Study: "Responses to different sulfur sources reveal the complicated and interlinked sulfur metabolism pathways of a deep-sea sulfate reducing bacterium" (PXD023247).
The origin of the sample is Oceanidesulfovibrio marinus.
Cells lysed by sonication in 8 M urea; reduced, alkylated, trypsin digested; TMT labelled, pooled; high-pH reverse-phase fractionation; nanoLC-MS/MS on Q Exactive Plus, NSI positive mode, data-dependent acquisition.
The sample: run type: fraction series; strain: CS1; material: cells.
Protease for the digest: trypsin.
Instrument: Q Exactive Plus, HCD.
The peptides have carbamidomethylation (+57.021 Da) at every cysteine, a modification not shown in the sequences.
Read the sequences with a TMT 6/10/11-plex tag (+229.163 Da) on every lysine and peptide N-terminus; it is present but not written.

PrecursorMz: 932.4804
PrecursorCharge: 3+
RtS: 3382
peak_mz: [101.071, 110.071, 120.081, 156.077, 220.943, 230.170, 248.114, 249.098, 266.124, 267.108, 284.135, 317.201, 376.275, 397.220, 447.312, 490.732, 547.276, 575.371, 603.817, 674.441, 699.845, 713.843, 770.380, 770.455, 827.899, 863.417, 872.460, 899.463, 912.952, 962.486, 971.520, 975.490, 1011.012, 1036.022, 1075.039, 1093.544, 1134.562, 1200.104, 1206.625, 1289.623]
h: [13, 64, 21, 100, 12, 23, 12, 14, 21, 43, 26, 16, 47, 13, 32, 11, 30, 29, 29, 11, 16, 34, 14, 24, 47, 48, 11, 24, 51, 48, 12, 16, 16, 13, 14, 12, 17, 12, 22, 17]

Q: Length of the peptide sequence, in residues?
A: Residues: 24.

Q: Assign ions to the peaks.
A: [(101.071, "imm(Q)"), (110.071, "imm(H)"), (120.081, "imm(F)"), (156.077, "y1"), (230.170, "cleaved tag"), (266.124, "y2-H2O"), (267.108, "y2-NH3"), (284.135, "y2"), (317.201, "b1"), (397.220, "y3"), (713.843, "b11²⁺"), (770.380, "b12²⁺"), (827.899, "b13²⁺"), (863.417, "b14²⁺"), (872.460, "y8"), (899.463, "b6"), (912.952, "b15²⁺"), (962.486, "b16²⁺"), (971.520, "y9"), (1036.022, "b17²⁺"), (1134.562, "b20-H2O²⁺"), (1200.104, "b21²⁺"), (1289.623, "b10")]

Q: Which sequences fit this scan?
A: {"SPEQLDAFGDHLDAVVFGSALIQH": "firm, 99%"}

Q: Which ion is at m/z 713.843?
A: The annotation at m/z 713.843 is b11²⁺, which stands for the first 11 residues (SPEQLDAFGDH), charge 2+.

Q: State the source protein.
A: Tryptophan synthase alpha chain (trpA, A0ABX6NH40), residues 217 to 240.

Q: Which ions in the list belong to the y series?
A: y1, y2, y3, y8 and y9.

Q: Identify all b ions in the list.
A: b1, b6, b10, b11, b12, b13, b14, b15, b16, b17 and b21.